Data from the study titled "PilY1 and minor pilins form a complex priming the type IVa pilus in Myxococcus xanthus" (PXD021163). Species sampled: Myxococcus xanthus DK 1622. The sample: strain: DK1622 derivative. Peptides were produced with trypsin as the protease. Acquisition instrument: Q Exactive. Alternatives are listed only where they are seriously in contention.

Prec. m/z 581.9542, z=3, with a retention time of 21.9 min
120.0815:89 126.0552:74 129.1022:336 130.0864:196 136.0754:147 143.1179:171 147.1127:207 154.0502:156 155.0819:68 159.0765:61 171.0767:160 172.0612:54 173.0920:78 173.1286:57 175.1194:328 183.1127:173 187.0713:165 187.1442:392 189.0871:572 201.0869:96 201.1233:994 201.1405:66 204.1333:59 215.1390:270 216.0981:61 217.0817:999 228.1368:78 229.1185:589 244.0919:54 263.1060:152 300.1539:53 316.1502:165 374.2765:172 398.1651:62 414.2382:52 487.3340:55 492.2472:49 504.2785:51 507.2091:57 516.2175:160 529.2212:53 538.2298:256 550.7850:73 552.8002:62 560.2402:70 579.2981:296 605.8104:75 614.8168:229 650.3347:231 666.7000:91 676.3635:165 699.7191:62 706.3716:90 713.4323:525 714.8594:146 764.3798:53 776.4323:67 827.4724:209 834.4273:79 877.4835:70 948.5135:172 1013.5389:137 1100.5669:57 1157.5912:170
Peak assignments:
m/z 147.1127: y1 +K
m/z 487.3340: y4 +ALR
m/z 713.4323: y6 +PE
m/z 827.4724: y7 +N
m/z 414.2382: y7^2+
m/z 1013.5389: y9 +GE
m/z 1100.5669: y10 +S
m/z 550.7850: y10^2+
m/z 1157.5912: y11 +G
m/z 579.2981: y11^2+
m/z 614.8168: y12^2+ +A
m/z 650.3347: y13^2+ +A
m/z 714.8594: y14^2+ +E
m/z 217.0817: b2 +SE
m/z 316.1502: b3 +V
m/z 129.1022: y1-18
m/z 130.0864: y1-17
m/z 605.8104: y12-18^2+
m/z 189.0871: a2
m/z 216.0981: int. AGS
m/z 300.1539: int. VEA
m/z 398.1651: int. GENP
Interpretation: SEVEAAGSGENPEALRK (0.99)
Mods: none | Mass error: -1.6 ppm | Share of listed intensity explained: 44% | Cleavages seen: 11 of 16 | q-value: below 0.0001 | From protein: Serine/threonine protein kinase (MXAN_6570, Q1CY31) | Taxon: Myxococcus xanthus | Observed mass: 1742.841 Da